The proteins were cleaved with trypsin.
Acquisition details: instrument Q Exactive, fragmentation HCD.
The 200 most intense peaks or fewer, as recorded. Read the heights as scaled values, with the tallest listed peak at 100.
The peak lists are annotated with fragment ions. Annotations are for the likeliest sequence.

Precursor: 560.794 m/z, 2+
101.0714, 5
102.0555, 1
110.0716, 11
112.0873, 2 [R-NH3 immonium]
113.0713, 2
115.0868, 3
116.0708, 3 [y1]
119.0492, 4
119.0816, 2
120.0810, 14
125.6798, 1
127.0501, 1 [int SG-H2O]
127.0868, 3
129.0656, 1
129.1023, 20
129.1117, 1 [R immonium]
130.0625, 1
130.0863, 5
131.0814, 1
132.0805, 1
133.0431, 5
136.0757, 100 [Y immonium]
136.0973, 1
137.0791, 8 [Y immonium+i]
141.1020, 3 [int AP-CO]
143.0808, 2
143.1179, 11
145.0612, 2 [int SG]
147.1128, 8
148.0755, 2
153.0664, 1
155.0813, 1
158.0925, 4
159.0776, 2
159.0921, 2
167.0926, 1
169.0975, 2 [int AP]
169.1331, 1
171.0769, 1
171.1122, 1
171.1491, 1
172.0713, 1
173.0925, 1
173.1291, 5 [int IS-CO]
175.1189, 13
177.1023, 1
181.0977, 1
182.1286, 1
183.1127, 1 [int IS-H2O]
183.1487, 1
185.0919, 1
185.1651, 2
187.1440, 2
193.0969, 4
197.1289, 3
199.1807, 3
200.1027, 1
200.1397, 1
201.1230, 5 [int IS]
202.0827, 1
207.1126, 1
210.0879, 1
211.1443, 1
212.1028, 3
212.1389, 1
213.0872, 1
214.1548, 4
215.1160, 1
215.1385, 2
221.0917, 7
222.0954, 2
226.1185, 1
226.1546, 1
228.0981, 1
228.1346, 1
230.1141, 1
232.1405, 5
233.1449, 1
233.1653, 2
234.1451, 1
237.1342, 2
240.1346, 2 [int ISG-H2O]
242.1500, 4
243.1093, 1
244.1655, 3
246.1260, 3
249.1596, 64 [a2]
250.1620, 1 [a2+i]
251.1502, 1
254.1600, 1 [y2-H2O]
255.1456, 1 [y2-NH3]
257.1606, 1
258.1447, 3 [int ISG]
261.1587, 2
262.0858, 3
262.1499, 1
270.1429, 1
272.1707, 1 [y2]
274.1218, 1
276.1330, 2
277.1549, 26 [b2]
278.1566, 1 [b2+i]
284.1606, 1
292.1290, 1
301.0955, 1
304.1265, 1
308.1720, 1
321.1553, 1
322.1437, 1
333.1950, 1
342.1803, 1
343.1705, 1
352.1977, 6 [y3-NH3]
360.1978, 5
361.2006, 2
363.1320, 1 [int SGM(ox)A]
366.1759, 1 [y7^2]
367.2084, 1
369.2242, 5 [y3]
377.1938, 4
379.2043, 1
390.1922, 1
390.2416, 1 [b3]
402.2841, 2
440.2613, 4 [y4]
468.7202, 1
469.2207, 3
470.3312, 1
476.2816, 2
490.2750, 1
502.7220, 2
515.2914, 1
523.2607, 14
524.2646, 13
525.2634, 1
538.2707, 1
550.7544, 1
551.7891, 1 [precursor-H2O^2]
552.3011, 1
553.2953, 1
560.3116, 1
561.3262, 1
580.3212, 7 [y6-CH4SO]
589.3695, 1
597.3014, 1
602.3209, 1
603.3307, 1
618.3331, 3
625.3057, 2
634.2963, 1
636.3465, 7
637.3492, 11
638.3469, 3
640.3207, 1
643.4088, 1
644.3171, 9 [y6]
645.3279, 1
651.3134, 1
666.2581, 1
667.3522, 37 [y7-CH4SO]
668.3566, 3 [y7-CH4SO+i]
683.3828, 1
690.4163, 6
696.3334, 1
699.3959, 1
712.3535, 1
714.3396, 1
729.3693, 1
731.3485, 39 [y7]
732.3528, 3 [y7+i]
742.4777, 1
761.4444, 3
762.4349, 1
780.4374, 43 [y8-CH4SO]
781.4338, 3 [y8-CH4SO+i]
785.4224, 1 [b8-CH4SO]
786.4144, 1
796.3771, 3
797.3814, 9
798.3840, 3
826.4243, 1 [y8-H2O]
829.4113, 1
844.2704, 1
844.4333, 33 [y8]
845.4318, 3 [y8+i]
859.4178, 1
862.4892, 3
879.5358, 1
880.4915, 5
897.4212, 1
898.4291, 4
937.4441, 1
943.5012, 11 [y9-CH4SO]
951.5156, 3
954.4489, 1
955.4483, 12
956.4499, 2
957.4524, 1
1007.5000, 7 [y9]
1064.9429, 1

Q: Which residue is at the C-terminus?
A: Proline (P).

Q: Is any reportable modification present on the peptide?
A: Yes. Modification entry: oxidation on M6.

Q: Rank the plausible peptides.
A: IYISGM(ox)APRP
Probability: 99%